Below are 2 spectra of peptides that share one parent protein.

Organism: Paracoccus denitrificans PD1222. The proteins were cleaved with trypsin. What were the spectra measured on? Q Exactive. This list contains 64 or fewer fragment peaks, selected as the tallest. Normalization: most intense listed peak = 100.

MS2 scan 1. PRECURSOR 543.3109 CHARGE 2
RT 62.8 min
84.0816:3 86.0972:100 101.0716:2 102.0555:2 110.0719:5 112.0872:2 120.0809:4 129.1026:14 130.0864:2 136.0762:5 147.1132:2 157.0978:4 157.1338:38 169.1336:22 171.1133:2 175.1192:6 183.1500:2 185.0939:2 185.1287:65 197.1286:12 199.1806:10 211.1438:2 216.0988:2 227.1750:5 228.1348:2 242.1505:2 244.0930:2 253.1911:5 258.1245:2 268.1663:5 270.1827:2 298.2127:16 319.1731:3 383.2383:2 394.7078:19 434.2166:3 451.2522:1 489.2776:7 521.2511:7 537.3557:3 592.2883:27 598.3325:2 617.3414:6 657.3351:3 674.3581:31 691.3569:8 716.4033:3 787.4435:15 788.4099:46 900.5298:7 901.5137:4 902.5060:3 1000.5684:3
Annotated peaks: L/I immonium (86.0972); R-NH3 immonium (112.0872); a2 (157.1338); int. PV-CO (169.1336); int. VA (171.1133); y1 (175.1192); int. LP-CO (183.1500); b2 (185.1287); int. PV (197.1286); int. LL-CO (199.1806); int. LP (211.1438); int. ASG (216.0988); int. LL (227.1750); int. PVA (268.1663); b3 (298.2127); y8(2+) (394.7078); y4 (434.2166); y9(2+) (451.2522); y5 (521.2511); y6 (592.2883); y7 (691.3569); y8 (788.4099)
Plausible peptides:
#1 ALLPVASGMAR, high
Probably co-isolated: GVILNEPSVVAYHVK [z=3] - y1 (147.1132); b2 (157.0978); b3 (270.1827); y3 (383.2383); y5 (617.3414); y8 (902.5060)

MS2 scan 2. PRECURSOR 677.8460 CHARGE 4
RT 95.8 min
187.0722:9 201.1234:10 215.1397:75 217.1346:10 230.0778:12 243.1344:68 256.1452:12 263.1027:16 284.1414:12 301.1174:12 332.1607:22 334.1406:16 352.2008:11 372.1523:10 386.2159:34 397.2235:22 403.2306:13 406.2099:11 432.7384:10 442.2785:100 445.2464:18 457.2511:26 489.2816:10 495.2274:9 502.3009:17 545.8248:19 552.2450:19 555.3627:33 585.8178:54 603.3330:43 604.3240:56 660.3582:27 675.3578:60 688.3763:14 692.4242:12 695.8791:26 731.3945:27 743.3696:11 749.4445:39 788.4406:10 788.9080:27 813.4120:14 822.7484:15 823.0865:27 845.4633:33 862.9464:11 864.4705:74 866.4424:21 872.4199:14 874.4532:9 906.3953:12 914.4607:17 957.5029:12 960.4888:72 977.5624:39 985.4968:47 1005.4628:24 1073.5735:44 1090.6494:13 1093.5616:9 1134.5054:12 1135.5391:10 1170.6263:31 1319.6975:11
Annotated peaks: int. DA (187.0722); a2 (215.1397); int. ND (230.0778); b2 (243.1344); int. FD (263.1027); int. AND (301.1174); int. AFD (334.1406); int. DAAN (372.1523); y8(2+) (432.7384); y4 (442.2785); y9(2+) (489.2816); y10(2+) (545.8248); y5 (555.3627); y11(2+) (603.3330); y12(2+) (660.3582); y6 (692.4242); y13(2+) (695.8791); y14(2+) (731.3945); y7 (749.4445); y15(2+) (788.9080); b7 (813.4120); y23(3+) (822.7484); y23(3+) iso1 (823.0865); y8 (864.4705); b8 (914.4607); a9 (957.5029); y9 (977.5624); b9 (985.4968); y10 (1090.6494); y12 (1319.6975)
Plausible peptides:
#1 IEVGREETAFDAANDLIDGHLPVAR, high

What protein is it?
CHAD domain containing protein (Pden_0072, A1AY45).

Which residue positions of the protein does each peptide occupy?
ALLPVASGMAR (104-114), IEVGREETAFDAANDLIDGHLPVAR (196-220).

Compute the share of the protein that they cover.
36 of 505 residues, which is 7%.